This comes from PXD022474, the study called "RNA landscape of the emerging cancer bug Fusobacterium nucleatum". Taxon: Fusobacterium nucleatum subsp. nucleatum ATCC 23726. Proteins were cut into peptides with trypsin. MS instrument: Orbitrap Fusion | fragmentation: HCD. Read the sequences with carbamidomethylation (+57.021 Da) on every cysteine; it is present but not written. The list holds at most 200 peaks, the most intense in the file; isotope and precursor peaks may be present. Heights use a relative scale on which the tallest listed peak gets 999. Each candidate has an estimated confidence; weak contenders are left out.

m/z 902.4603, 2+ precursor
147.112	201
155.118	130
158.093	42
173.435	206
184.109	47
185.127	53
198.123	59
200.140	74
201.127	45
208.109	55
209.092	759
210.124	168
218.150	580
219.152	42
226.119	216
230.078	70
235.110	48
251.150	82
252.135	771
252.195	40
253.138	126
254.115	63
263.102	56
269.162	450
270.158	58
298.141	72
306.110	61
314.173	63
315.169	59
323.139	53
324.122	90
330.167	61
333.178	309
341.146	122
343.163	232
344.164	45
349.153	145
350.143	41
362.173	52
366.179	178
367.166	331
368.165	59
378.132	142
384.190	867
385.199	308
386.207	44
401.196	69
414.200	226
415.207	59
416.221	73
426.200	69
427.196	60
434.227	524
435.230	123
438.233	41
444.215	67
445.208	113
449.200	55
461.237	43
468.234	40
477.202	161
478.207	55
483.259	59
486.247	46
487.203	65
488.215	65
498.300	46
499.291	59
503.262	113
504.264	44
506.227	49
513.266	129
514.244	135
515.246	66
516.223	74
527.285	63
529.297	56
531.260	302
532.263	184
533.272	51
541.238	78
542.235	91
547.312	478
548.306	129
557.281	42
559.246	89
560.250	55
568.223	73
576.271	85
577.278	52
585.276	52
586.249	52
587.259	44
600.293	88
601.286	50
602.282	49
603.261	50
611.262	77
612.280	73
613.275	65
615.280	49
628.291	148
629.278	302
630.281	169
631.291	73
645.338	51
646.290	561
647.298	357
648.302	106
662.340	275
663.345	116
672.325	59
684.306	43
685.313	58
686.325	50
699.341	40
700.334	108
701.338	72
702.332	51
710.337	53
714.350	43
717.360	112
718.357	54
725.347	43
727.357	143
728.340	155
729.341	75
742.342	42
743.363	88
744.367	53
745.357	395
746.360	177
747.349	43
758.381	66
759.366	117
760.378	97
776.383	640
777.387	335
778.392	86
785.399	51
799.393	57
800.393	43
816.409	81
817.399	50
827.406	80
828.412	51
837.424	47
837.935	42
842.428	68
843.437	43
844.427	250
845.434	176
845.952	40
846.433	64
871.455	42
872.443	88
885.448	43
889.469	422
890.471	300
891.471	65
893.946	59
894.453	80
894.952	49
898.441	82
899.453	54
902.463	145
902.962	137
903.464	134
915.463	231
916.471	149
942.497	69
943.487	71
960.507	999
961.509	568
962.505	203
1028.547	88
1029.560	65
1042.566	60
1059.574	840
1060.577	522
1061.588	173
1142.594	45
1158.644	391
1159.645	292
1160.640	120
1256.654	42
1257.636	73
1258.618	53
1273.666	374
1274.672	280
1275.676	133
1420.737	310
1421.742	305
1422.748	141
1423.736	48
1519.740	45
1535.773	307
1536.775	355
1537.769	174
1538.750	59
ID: [Delta:H(2)C(2)]-NKDFDVVAINDLTDAK, probability 90%
Precursor error: +0.6 ppm | Share of listed intensity explained: 70% | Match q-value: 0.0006 | Species: Fusobacterium nucleatum | Residues whose order the peaks leave open: N1-K2
Annotated peaks: 147.112 y1, 218.150 y2, 333.178 y3, 434.227 y4, 547.312 y5, 662.340 y6, 776.383 y7, 889.469 y8, 960.507 y9, 1059.574 y10, 1158.644 y11, 1273.666 y12, 1420.737 y13, 1535.773 y14, 269.162 b2, 384.190 b3, 531.260 b4, 646.290 b5, 745.357 b6, 844.427 b7, 915.463 b8, 1028.547 b9, 1142.594 b10, 200.140 y2-18, 201.127 y2-17, 315.169 y3-18, 416.221 y4-18, 529.297 y5-18, 871.455 y8-18, 872.443 y8-17, 942.497 y9-18, 943.487 y9-17, 1256.654 y12-17, 251.150 b2-18, 252.135 b2-17, 366.179 b3-18, 367.166 b3-17, 827.406 b7-17, 898.441 b8-17, 503.262 a4, 717.360 a6, 893.946 prec-17^2, 902.463 prec^2, 230.078 int. ND, 235.110 int. DF-28, 263.102 int. DF, 314.173 int. DVV, 330.167 int. DLT, 343.163 int. IND, 362.173 int. FDV, 378.132 int. DFD, 414.200 int. AIND, 444.215 int. NDLT, 477.202 int. DFDV, 506.227 int. KDFD, 219.152 y2 13C, 253.138 b2-17 13C, 344.164 int. IND 13C, 415.207 int. AIND 13C, 435.230 y4 13C, 478.207 int. DFDV 13C, 504.264 a4 13C, 532.263 b4 13C, 647.298 b5 13C, 648.302 b5 13C2, 663.345 y6 13C, 718.357 a6 13C, 746.360 b6 13C, 777.387 y7 13C, 778.392 y7 13C2, 828.412 b7-17 13C, 845.434 b7 13C, 846.433 b7 13C2, 890.471 y8 13C, 891.471 y8 13C2, 894.453 prec-17^2 13C, 894.952 prec-17^2 13C2, 899.453 b8-17 13C, 902.962 prec^2 13C, 903.464 prec^2 13C2, 916.471 b8 13C, 961.509 y9 13C, 962.505 y9 13C2, 1060.577 y10 13C, 1061.588 y10 13C2, 1159.645 y11 13C, 1160.640 y11 13C2, 1274.672 y12 13C, 1275.676 y12 13C2, 1421.742 y13 13C, 1422.748 y13 13C2, 1536.775 y14 13C, 1537.769 y14 13C2